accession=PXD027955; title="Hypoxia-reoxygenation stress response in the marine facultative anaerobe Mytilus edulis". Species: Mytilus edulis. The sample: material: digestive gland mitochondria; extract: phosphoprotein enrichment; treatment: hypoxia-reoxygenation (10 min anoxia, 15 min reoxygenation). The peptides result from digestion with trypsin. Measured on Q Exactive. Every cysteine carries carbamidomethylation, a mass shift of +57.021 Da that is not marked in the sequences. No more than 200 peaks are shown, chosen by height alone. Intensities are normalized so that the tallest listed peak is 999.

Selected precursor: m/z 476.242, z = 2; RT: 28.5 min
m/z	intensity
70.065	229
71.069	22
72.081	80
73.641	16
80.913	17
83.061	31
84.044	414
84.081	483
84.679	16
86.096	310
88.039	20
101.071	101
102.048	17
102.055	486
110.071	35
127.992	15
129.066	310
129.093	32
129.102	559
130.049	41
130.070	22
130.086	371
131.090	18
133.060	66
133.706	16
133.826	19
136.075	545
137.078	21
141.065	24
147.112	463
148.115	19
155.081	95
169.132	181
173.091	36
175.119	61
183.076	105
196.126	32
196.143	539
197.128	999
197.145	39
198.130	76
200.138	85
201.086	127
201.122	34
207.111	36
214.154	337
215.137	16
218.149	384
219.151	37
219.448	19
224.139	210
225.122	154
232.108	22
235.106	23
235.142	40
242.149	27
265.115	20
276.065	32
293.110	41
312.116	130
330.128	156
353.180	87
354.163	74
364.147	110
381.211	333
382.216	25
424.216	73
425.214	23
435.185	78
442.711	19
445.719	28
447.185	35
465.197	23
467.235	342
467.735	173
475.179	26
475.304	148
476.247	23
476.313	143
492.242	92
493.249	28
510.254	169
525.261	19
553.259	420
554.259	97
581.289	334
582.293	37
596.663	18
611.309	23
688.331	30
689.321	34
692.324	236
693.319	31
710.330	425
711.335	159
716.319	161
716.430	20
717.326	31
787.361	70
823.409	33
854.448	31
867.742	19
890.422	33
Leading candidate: QLEAESFK
Certainty: secure
Other possibilities: nothing close
PTMs: none
Elemental formula: C42H66N10O15
Monoisotopic mass: 950.4709 Da
Explained intensity: 58%
Cleavages seen: 6 of 7
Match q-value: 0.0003
Protein: Uncharacterized protein (MEDL_16600, A0A8S3QZW3)
Species: Mytilus edulis
Observed mass: 950.469 Da
Residues the ladder does not order: S6-F7
Interpreted peaks:
84.044,immonium E-H2O
84.081,immonium K-NH3
86.096,immonium L/I
101.071,a1
102.055,immonium E
129.102,y1-H2O
130.086,y1-NH3
131.090,y1-NH3 13C
147.112,y1
148.115,y1 13C
214.154,a2
224.139,b2-H2O
225.122,b2-NH3
242.149,b2
312.116,internal-EAE-H2O
330.128,internal-EAE
353.180,b3-H2O
354.163,b3-NH3
364.147,internal-ESF
381.211,y3
382.216,y3 13C
424.216,b4-H2O
435.185,internal-AESF
467.235,parent-H2O++
467.735,parent-H2O++ 13C
492.242,y4-H2O
493.249,y4-H2O 13C
510.254,y4
553.259,b5-H2O
554.259,b5-H2O 13C
581.289,y5
582.293,y5 13C
692.324,y6-H2O
710.330,y6
711.335,y6 13C
787.361,b7-H2O
823.409,y7